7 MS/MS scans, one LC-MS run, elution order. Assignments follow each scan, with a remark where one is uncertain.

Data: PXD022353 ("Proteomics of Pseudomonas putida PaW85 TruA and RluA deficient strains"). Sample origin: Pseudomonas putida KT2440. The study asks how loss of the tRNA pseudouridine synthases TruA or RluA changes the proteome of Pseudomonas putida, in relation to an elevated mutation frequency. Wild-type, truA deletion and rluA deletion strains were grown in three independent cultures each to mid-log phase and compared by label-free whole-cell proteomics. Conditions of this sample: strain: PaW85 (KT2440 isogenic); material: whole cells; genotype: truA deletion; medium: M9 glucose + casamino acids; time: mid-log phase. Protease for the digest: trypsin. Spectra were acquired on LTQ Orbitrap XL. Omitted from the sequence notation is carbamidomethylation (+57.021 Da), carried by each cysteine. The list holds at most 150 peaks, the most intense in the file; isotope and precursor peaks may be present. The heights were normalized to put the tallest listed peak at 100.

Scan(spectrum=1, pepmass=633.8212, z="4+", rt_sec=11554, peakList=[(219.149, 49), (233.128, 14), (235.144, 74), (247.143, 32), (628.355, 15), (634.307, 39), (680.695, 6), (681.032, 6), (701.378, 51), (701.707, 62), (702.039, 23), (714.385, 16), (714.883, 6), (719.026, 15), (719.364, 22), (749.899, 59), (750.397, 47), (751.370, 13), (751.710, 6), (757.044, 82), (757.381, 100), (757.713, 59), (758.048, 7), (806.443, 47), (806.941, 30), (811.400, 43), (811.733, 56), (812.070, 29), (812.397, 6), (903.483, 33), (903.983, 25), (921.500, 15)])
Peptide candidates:
1) VYNDSFGHLAGDEALRQVAEAIR as its M+1 isotope (60%)
2) VYNDSFGHLAGDEALRQVAEALR as its M+1 isotope (25%)
Precursor neutral mass: 2531.256 Da (M+1 peak)
Ion assignments, assuming the first:
628.355	y11++
714.385	y13++
749.899	y14++
806.443	y15++
903.483	y17++
680.695	y19+++
719.026	y20+++
757.044	y21+++
811.400	y22+++
235.144	a2+
681.032	y19+++ M+1
714.883	y13++ M+1
719.364	y20+++ M+1
750.397	y14++ M+1
757.381	y21+++ M+1
757.713	y21+++ M+2
758.048	y21+++ M+3
806.941	y15++ M+1
811.733	y22+++ M+1
812.070	y22+++ M+2
812.397	y22+++ M+3
903.983	y17++ M+1

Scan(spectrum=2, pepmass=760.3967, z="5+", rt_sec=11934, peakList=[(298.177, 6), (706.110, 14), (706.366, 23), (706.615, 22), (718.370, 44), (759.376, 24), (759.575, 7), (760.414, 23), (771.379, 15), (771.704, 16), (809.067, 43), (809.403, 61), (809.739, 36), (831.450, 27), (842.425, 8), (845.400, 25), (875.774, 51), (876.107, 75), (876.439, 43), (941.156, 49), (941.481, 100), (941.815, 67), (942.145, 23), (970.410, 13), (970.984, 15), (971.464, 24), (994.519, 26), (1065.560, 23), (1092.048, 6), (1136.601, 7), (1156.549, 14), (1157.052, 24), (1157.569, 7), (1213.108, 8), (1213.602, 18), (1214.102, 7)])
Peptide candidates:
1) IFTEEGVSIPVTVIEIEPNRVTQFKTEETDGYR as its M+1 isotope (60%)
2) anything else (40%)
Precursor neutral mass: 3796.947 Da (M+1 peak)
Ion assignments:
970.410	y8+
970.984	y16++
1092.048	y18++
1156.549	y19++
771.379	y19+++
1213.108	y20++
809.067	y20+++
875.774	y22+++
941.156	y24+++
845.400	b8-H2O+
298.177	internal SIP
809.403	y20+++ M+1
809.739	y20+++ M+2
876.107	y22+++ M+1
876.439	y22+++ M+2
1157.052	y19++ M+1
1213.602	y20++ M+1
1214.102	y20++ M+2

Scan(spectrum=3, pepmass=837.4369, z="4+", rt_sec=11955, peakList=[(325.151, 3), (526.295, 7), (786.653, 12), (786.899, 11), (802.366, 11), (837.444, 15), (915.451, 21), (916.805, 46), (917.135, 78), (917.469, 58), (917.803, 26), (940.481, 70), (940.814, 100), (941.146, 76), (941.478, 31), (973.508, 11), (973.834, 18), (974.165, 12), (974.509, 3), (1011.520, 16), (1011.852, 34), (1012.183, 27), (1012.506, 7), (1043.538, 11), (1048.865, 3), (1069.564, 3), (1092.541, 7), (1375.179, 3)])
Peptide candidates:
1) ALQNVAPSQLADRNLFDFTSLKIDENATPR as its M+2 isotope (50%)
2) ALQNVAPSQLADRN(+0.98)LFDFTSLKIDENATPR as its M+1 isotope (5%)
3) anything else (45%)
Precursor neutral mass: 3345.718 Da (M+2 peak)
Ion assignments, assuming the first:
802.366	y7+
915.451	y8+
1043.538	y9+
916.805	y24+++
940.481	y25+++
973.508	y26+++
1011.520	y27+++
526.295	b5+
917.135	y24+++ M+1
917.469	y24+++ M+2
917.803	y24+++ M+3
940.814	y25+++ M+1
941.146	y25+++ M+2
941.478	y25+++ M+3
973.834	y26+++ M+1
974.165	y26+++ M+2
1011.852	y27+++ M+1
1012.183	y27+++ M+2

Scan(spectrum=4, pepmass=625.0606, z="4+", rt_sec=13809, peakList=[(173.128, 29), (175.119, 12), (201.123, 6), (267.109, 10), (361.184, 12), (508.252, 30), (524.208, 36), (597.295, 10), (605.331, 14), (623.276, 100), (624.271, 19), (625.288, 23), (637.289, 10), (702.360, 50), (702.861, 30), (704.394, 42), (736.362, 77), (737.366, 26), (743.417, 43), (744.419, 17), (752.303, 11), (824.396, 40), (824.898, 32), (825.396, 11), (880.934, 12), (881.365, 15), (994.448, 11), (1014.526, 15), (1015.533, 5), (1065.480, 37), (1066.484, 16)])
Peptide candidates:
1) HEAGEVLLDEPLKALEDEFGER as its M+1 isotope (99%)
Theoretical neutral mass: 2495.2180 Da | Backbone bonds with an ion: 14 of 21 | Precursor neutral mass: 2496.213 Da (M+1 peak) | Order not shown by the fragments: H1-E2, A3-E5, D9-E10, P11-L12, E16-D17, G20-E21
Ion assignments:
175.119	y1+
361.184	y3+
508.252	y4+
637.289	y5+
881.365	y7+
994.448	y8+
1065.480	y9+
597.295	y10++
702.360	y12++
824.396	y14++
880.934	y15++
267.109	b2+
524.208	b5+
623.276	b6+
736.362	b7+
702.861	y12++ M+1
737.366	b7+ M+1
824.898	y14++ M+1
825.396	y14++ M+2
1066.484	y9+ M+1

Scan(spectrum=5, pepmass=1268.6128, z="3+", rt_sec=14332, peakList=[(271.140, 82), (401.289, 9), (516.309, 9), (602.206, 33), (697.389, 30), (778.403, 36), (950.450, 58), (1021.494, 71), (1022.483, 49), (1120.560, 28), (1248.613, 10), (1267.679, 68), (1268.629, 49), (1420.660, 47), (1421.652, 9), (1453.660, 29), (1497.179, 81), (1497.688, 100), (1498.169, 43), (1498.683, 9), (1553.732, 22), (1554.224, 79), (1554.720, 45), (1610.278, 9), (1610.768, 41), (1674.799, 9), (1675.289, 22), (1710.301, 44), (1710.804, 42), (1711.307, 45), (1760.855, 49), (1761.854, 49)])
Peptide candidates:
1) AQALAELLSDTTERQQALADEQGDQVAGDFDDLIR as its M+1 isotope (90%)
Theoretical neutral mass: 3801.8293 Da | Backbone bonds with an ion: 15 of 34 | Precursor neutral mass: 3802.817 Da (M+1 peak) | Order not shown by the fragments: A1-A3, D10-Q22, G23-D24, G28-D29, F30-D31, L33-R35
Ion assignments:
401.289	y3+
516.309	y4+
778.403	y6+
950.450	y8+
1021.494	y9+
1120.560	y10+
1248.613	y11+
1420.660	y13+
1453.660	y26++
1497.179	y27++
1553.732	y28++
1610.278	y29++
1674.799	y30++
1710.301	y31++
271.140	b3+
697.389	b7+
1610.768	b15-NH3+
1421.652	y13+ M+1
1497.688	y27++ M+1
1554.224	y28++ M+1
1554.720	y28++ M+2
1675.289	y30++ M+1
1710.804	y31++ M+1
1711.307	y31++ M+2

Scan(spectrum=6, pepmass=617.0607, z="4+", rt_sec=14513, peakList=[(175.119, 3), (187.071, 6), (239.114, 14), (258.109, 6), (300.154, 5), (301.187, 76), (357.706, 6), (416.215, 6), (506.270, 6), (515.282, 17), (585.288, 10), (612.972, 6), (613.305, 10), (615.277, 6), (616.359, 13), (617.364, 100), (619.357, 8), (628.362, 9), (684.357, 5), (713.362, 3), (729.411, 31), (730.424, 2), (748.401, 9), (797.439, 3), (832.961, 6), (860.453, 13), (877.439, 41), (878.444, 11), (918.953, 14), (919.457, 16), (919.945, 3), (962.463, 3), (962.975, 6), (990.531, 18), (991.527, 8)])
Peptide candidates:
1) GLGEALSPDAQAFSHWLVAMAHR as its M+1 isotope (90%)
Theoretical neutral mass: 2463.2117 Da | Backbone bonds with an ion: 7 of 22 | Precursor neutral mass: 2464.214 Da (M+1 peak) | Order not shown by the fragments: G1-L6, P8-Q11, A12-W16, A19-H22
Ion assignments:
175.119	y1+
585.288	y5+
684.357	y6+
797.439	y7+
713.362	y12++
918.953	y16++
612.972	y16+++
962.463	y17++
613.305	y16+++ M+1
919.457	y16++ M+1

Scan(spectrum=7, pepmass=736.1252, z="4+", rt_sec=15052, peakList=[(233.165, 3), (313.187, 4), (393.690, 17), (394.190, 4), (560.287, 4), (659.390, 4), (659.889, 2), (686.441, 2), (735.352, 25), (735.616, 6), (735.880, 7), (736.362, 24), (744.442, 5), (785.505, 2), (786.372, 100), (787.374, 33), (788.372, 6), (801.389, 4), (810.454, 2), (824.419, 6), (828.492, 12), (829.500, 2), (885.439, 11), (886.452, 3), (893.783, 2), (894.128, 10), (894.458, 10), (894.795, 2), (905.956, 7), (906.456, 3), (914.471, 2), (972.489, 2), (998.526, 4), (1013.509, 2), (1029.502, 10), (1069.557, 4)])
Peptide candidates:
1) ALQAGCTVIDLSGGLDDALALVPEANAER as its M+2 isotope (90%)
Theoretical neutral mass: 2938.4706 Da | Backbone bonds with an ion: 8 of 28 | Precursor neutral mass: 2940.472 Da (M+2 peak) | Order not shown by the fragments: A1-Q3, A4-V8, L11-L19, P23-R29
Ion assignments:
786.372	y7+
393.690	y7++
885.439	y8+
998.526	y9+
1069.557	y10+
1013.509	y20++
313.187	b3+
801.389	b8+
914.471	b9+
1029.502	b10+
394.190	y7++ M+1
787.374	y7+ M+1
788.372	y7+ M+2